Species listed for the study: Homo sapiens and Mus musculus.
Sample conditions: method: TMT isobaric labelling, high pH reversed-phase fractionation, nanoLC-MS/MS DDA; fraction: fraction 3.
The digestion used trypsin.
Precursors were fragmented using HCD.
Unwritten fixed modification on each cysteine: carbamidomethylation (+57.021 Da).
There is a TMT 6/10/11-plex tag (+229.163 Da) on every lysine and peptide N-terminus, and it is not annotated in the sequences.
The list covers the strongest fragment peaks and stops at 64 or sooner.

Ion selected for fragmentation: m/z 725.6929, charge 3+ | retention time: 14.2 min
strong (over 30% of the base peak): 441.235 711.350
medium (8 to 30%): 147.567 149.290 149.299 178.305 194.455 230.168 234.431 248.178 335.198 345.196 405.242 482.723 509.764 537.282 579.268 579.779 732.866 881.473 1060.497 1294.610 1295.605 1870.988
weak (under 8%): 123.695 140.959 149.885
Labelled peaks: cleaved tag (230.168); b(4)++ (335.198); b(1) (345.196); b(6)++ (441.235); b(7)++ (509.764); y(11)++ (579.268); y(7) (711.350); b(11)++ (732.866); b(6) (881.473); y(10) (1060.497); y(12) (1294.610)
Leading candidate: DAPRPDHPPHDGHSPASR
Confidence in the match: highly likely, 90%
Explained intensity: 59%; From protein: pre-mRNA 3' end processing protein WDR33 (Wdr33, Q8K4P0); Position in protein: 1191-1208; Taxon: Mus musculus; Measured neutral mass: 2174.057 Da; Stretches of unproven order: A2-R4, P5-D6, P9-D11, G12-R18